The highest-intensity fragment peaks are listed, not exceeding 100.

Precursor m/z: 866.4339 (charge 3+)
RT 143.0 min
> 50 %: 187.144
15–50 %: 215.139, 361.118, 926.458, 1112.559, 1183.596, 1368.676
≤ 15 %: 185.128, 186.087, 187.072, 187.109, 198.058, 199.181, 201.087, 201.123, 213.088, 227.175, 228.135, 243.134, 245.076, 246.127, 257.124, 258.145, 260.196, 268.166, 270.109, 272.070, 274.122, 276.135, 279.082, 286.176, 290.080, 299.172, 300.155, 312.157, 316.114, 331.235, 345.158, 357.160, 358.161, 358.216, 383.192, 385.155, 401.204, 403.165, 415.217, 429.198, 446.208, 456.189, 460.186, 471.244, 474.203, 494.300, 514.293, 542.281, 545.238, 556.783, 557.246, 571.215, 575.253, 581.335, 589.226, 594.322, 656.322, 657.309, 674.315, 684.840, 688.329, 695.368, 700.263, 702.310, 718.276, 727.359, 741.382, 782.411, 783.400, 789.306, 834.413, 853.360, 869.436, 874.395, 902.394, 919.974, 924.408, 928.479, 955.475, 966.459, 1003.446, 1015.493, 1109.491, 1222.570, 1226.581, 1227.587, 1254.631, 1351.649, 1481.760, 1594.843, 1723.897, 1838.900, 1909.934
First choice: TIAEC(+57.02)LADELINAAK(+58.01)GSSNSYAIK, 75%
Marked peaks:
ion	m/z
internal IA	185.128
internal NA	186.087
internal AD	187.072
a2	187.144
internal LI-CO	199.181
internal AE	201.087
b2	215.139
internal LI	227.175
internal IN	228.135
internal EL	243.134
internal DE	245.076
internal C(+57.02)L-CO	246.127
internal NAA	257.124
internal AK(+58.01)	258.145
y2	260.196
b3-H2O	268.166
internal EC(+57.02)-H2O	272.070
internal C(+57.02)L	274.122
b3	286.176
internal EC(+57.02)	290.080
internal INA	299.172
internal LAD	300.155
internal ADE	316.114
y3	331.235
internal C(+57.02)LA	345.158
internal DEL	358.161
internal AEC(+57.02)	361.118
y7-NH3++	383.192
internal EC(+57.02)L-H2O	385.155
internal EC(+57.02)L	403.165
b4	415.217
internal LADE	429.198
internal C(+57.02)LAD	460.186
internal DELI	471.244
internal IAEC(+57.02)	474.203
y4	494.300
y10++	556.783
b5-H2O	557.246
b5	575.253
y5	581.335
y13++	684.840
b6	688.329
y6	695.368
y14++	741.382
y7	782.411
y8	869.436
b8	874.395
y17++	919.974
y9	926.458
y18++	955.475
b9	1003.446
y10	1112.559
y11	1183.596
y12	1254.631
y13-NH3	1351.649
y13	1368.676
y14	1481.760
y15	1594.843
y16	1723.897
y17	1838.900
y18	1909.934

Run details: Organisms in this study: Caenorhabditis elegans and Homo sapiens. Peptides were generated by digestion with trypsin. MS instrument: Q Exactive HF | fragmentation: HCD.